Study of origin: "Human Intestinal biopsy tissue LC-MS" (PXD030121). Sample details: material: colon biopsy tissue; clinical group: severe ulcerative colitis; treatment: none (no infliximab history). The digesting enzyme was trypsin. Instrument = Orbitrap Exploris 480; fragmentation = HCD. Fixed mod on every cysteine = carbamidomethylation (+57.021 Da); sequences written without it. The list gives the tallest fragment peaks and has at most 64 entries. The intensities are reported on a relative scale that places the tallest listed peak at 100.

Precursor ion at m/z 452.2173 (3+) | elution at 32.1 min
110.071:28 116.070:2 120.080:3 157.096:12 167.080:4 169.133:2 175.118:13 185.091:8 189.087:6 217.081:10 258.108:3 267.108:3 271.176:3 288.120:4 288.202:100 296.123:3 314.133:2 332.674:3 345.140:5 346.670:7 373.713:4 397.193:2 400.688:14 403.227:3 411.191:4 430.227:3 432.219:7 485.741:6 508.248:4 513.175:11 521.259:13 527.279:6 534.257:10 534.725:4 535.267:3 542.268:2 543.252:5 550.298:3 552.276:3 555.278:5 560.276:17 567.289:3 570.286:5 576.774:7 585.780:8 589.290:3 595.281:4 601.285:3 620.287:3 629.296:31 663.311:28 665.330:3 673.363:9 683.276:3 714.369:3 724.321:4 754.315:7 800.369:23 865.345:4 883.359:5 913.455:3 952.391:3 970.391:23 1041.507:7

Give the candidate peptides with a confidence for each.
PSEAGLHEMDIR
Chance of being right: 0.99

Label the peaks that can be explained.
175.118 y1
288.202 y2
403.227 y3
663.311 y5
800.369 y6
400.688 y6 2+
913.455 y7
485.741 y8 2+
1041.507 y9
521.259 y9 2+
585.780 y10 2+
629.296 y11 2+
185.091 b2
314.133 b3
555.278 b6
346.670 b7 2+
411.191 b8 2+
271.176 y2-NH3
576.774 y10-H2O 2+
620.287 y11-H2O 2+
167.080 b2-H2O
296.123 b3-H2O
157.096 a2
527.279 a6
189.087 SE-CO internal
217.081 SE internal
258.108 EAG internal
267.108 HE internal
288.120 SEA internal
345.140 SEAG internal
513.175 HEMD internal
110.071 imm. H

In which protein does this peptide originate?
Filamin-A (FLNA, P21333), residues 1834 to 1845.